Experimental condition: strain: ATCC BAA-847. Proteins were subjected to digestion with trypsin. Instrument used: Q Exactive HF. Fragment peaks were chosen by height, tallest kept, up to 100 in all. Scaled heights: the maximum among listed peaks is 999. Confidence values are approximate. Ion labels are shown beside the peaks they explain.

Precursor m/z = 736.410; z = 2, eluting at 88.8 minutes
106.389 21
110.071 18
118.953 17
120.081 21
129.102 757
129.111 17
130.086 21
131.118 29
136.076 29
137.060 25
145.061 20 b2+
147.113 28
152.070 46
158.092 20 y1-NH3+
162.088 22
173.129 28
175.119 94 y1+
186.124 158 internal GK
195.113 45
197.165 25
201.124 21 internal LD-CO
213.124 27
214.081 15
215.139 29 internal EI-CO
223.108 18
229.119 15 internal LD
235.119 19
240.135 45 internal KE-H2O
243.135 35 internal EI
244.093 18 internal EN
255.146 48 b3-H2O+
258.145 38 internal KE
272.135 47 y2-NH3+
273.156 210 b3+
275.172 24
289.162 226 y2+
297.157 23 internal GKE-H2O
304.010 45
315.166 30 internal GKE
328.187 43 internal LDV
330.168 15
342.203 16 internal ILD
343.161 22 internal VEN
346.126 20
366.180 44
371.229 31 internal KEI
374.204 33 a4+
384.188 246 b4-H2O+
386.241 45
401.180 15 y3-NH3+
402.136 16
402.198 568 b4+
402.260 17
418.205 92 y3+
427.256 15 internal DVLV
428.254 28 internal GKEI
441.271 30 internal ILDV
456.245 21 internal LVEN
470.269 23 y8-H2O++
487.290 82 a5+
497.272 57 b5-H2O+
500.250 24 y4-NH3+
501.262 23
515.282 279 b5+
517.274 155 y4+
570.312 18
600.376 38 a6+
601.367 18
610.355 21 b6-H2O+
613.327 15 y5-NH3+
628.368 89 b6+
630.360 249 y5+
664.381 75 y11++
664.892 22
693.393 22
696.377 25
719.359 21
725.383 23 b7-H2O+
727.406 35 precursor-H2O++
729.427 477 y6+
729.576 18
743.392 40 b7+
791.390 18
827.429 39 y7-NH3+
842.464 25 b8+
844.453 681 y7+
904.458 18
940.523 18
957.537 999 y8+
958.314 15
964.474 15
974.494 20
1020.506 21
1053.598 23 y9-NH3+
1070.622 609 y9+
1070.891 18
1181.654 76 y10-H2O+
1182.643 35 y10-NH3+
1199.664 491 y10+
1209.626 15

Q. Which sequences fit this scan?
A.
1. SGKEILDVLVENR, 99%